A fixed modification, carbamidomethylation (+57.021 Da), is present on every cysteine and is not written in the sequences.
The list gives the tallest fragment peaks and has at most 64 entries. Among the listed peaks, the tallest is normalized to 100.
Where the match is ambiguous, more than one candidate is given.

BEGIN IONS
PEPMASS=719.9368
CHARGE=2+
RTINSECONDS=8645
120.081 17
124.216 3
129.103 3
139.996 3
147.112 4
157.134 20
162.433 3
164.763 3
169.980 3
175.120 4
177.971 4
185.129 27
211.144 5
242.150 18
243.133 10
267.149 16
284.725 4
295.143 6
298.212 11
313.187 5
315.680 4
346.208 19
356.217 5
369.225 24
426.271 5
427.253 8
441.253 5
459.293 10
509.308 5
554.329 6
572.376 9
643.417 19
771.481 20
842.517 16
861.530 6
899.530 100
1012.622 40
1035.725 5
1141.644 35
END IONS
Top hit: LAIQ(+0.98)LGAQALLGAAK
Assignment confidence: good, 95%
Modifications: deamidation on Q4
Chemical formula: C65H115N17O19
Monoisotopic mass: 1437.8555 Da
Precursor error: +2.5 ppm
Bond coverage: 11 of 14
From protein: Pyrroline-5-carboxylate reductase 2 (PYCR2, Q96C36)
Observed mass: 1437.859 Da
Assigned peaks: 129.10: y1-18, 147.11: y1, 157.13: a2, 185.13: b2, 242.15: int. LGA, 243.13: int. IQ(+0.98), 298.21: b3, 313.19: int. QAL, 346.21: y4, 356.22: int. IQ(+0.98)L, 426.27: int. QALL, 427.25: b4, 459.29: y5, 572.38: y6, 643.42: y7, 771.48: y8, 842.52: y9, 899.53: y10, 1012.62: y11, 1141.64: y12

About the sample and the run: The biological source of the sample is Homo sapiens. Sample conditions: run type: fraction series; strain: HEK293; material: cells; dose: 250 µg peptide; fraction: 06. Peptides were produced with trypsin as the protease. Fragmentation was done with HCD.